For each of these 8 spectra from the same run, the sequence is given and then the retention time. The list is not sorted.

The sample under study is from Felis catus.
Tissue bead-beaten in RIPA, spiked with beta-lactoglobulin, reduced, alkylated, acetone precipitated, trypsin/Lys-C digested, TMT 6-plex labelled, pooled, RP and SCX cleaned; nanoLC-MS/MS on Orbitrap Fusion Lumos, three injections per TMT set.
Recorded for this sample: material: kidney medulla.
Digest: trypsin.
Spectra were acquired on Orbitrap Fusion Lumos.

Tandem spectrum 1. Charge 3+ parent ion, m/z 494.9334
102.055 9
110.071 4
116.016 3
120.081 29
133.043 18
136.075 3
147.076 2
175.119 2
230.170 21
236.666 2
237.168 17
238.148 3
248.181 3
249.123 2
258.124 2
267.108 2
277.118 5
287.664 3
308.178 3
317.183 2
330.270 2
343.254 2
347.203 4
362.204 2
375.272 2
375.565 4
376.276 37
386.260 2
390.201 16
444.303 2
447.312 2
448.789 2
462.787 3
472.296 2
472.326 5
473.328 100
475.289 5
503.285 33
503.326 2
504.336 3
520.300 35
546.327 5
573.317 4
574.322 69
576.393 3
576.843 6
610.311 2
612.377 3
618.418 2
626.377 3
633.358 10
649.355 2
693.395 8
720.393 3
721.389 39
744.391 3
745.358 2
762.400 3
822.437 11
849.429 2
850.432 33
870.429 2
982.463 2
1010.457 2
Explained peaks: 376.276 y1+ +K[+229.1629]; 473.328 y2+ +P; 237.168 y2++; 633.358 y3+ +C[+57.0215]; 317.183 y3++; 762.400 y4+ +E; 390.201 b1+ +[+229.1629]-C[+57.0215]; 503.285 b2+ +L; 574.322 b3+ +A; 721.389 b4+ +F; 850.432 b5+ +E; 1010.457 b6+ +C[+57.0215]; 744.391 y4-H2O+; 362.204 a1+; 475.289 a2+; 546.327 a3+; 693.395 a4+; 822.437 a5+; 982.463 a6+; 249.123 internal FE-CO; 277.118 internal FE; 102.055 E immonium; 120.081 F immonium; 133.043 C(cam) immonium; 230.170 cleaved tag
Plausible peptides:
* [+229.1629]-C[+57.0215]LAFEC[+57.0215]PK[+229.1629] - very high
Eluted at 71.9 min

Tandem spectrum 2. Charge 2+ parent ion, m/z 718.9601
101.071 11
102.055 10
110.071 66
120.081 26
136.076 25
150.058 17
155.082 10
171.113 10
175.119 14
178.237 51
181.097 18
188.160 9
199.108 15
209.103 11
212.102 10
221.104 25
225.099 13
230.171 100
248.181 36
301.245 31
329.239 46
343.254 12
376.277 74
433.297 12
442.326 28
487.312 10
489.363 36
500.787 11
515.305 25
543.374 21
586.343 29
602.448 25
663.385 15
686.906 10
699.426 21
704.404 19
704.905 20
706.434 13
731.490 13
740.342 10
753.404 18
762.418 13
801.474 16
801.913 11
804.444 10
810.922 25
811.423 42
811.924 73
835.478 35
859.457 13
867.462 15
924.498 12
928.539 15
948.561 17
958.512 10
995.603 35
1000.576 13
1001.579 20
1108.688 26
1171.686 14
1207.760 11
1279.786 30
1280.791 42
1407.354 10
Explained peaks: 376.277 y1+ +K[+229.1629]; 489.363 y2+ +I; 602.448 y3+ +L; 731.490 y4+ +E; 995.603 y6+ +TY; 1108.688 y7+ +I; 329.239 b1+ +[+229.1629]-V; 442.326 b2+ +I; 543.374 b3+ +T; 706.434 b4+ +Y; 835.478 b5+ +E; 948.561 b6+ +L; 301.245 a1+; 102.055 E immonium; 136.076 Y immonium; 230.171 cleaved tag
Plausible peptides:
* [+229.1629]-VITYELIK[+229.1629] - very high
Eluted at 121.7 min

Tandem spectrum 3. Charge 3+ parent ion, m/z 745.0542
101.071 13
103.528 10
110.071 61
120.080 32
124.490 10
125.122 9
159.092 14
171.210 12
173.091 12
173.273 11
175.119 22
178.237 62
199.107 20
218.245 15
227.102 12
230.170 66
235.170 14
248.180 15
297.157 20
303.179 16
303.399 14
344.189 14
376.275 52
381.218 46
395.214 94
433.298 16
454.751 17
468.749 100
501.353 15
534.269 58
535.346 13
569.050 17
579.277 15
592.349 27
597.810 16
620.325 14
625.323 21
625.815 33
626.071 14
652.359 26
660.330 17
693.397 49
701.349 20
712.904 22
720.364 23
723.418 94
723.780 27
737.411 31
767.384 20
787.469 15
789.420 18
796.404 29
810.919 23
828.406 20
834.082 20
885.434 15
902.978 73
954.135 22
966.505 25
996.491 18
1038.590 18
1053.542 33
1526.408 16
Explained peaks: 376.275 y1+ +K[+229.1629]; 592.349 y3+ +TD; 693.397 y4+ +T; 966.505 y6+ +C[+57.0215]L; 1053.542 y7+ +S; 652.359 b4+; 789.420 b5+ +H; 395.214 b5++; 468.749 b6++ +F; 534.269 b7++ +M; 625.323 b9-H2O++; 110.071 H immonium; 120.080 F immonium; 230.170 cleaved tag
Plausible peptides:
* [+229.1629]-HDLGHFMLSC[+57.0215]LTTDK[+229.1629] - very high
Eluted at 109.6 min

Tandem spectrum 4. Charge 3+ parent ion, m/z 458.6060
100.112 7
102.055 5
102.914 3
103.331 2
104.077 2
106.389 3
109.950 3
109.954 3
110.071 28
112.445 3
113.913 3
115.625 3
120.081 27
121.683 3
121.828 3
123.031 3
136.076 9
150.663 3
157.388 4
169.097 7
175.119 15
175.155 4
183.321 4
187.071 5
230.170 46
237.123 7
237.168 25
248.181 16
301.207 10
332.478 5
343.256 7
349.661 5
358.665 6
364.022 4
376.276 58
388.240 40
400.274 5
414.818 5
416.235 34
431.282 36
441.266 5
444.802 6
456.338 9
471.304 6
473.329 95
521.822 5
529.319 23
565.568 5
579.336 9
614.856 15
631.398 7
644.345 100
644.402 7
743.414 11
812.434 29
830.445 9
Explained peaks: 376.276 y1+ +K[+229.1629]; 473.329 y2+ +P; 237.168 y2++; 631.398 y4+ +SA; 301.207 b1+ +[+229.1629]-A; 416.235 b2+ +D; 529.319 b3+ +I; 644.345 b4+ +D; 743.414 b5+ +V; 830.445 b6+ +S; 812.434 b6-H2O+; 388.240 a2+; 169.097 internal AP; 230.170 cleaved tag
Plausible peptides:
* [+229.1629]-ADIDVSAPK[+229.1629] - very high
Eluted at 51.8 min

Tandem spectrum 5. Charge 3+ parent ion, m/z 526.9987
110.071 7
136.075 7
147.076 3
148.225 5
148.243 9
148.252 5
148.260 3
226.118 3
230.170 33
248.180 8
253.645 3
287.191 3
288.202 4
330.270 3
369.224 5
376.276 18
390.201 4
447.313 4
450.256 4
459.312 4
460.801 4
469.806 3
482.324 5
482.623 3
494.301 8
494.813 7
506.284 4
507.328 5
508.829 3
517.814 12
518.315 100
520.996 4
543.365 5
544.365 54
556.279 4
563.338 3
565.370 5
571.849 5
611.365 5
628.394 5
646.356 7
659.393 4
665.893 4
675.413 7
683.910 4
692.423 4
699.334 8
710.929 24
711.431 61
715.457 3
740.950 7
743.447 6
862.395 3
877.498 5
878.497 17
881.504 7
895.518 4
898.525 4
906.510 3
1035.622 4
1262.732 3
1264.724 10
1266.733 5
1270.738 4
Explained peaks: 376.276 y1+ +K[+229.1629]; 447.313 y2+ +A; 544.365 y3+ +P; 659.393 y4+ +D; 508.829 y5++ +K[+229.1629]; 565.370 y6++ +L; 287.191 b1+ +[+229.1629]-G; 450.256 b2+ +Y; 563.338 b3+ +L; 460.801 b4++ +K[+229.1629]; 1035.622 b5+ +D; 518.315 b5++; 520.996 p-H2O+++; 136.075 Y immonium; 230.170 cleaved tag
Plausible peptides:
* [+229.1629]-GYLK[+229.1629]DPAK[+229.1629] - very high
Eluted at 32.9 min

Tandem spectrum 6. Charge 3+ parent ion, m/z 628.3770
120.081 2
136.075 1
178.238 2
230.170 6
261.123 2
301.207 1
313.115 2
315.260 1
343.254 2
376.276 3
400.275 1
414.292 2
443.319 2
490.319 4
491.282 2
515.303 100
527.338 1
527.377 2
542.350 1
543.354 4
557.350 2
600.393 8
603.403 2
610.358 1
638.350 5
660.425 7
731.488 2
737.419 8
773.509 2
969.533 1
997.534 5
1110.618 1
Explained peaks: 376.276 y1+ +K[+229.1629]; 490.319 y2+ +N; 603.403 y3+ +I; 660.425 y4+ +G; 773.509 y5+ +I; 491.282 b2+ +[+229.1629]-FN; 638.350 b3+ +F; 737.419 b4+ +V; 997.534 b6+ +PY; 1110.618 b7+ +I; 610.358 a3+; 969.533 a6+; 120.081 F immonium; 136.075 Y immonium; 230.170 cleaved tag
Plausible peptides:
* [+229.1629]-FNFVPYIIGINK[+229.1629] - very high
Eluted at 155.0 min

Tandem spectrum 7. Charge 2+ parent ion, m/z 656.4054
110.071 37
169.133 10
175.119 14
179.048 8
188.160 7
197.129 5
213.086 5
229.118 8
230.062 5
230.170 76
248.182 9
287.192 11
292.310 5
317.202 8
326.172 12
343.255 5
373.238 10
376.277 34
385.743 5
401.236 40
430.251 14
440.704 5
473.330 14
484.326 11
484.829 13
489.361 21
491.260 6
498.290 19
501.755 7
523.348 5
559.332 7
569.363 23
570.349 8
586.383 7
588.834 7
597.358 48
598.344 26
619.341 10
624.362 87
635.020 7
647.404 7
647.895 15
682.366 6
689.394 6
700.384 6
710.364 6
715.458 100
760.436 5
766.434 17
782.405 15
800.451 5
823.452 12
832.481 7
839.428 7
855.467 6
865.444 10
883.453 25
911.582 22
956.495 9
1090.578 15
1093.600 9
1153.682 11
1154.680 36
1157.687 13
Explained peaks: 376.277 y1+ +K[+229.1629]; 489.361 y2+ +L; 715.458 y4+ +PE; 911.582 y6+ +PV; 287.192 b1+ +[+229.1629]-G; 401.236 b2+ +N; 498.290 b3+ +P; 597.358 b4+ +V; 823.452 b6+ +PE; 373.238 a2+; 569.363 a4+; 647.404 p-H2O++; 647.895 p-NH3++; 326.172 internal VPE; 230.170 cleaved tag
Plausible peptides:
* [+229.1629]-GNPVPELK[+229.1629] - very high
Eluted at 53.7 min

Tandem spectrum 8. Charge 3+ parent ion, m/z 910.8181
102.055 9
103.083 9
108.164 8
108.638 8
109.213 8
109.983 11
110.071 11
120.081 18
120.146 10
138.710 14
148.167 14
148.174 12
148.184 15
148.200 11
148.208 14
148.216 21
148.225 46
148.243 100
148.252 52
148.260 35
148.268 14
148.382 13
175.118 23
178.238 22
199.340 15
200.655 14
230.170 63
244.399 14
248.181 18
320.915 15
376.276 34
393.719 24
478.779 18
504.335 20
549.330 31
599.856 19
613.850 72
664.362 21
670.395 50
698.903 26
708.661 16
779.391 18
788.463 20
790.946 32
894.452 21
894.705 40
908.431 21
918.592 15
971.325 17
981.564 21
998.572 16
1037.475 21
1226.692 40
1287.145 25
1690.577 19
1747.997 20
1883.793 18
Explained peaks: 376.276 y1+ +K[+229.1629]; 504.335 y2+ +Q; 664.362 y3+ +C[+57.0215]; 779.391 y4+ +D; 908.431 y5+ +E; 1037.475 y6+ +E; 393.719 b5++; 549.330 b8++ +VLV; 1226.692 b9+ +E; 613.850 b9++; 670.395 b10++ +L; 698.903 b11++ +G; 790.946 b13++ +PS; 981.564 b7-NH3+; 102.055 E immonium; 230.170 cleaved tag
Plausible peptides:
* [+229.1629]-LGRDDVLVELGPSIEEDC[+57.0215]QK[+229.1629] - very high
Eluted at 125.3 min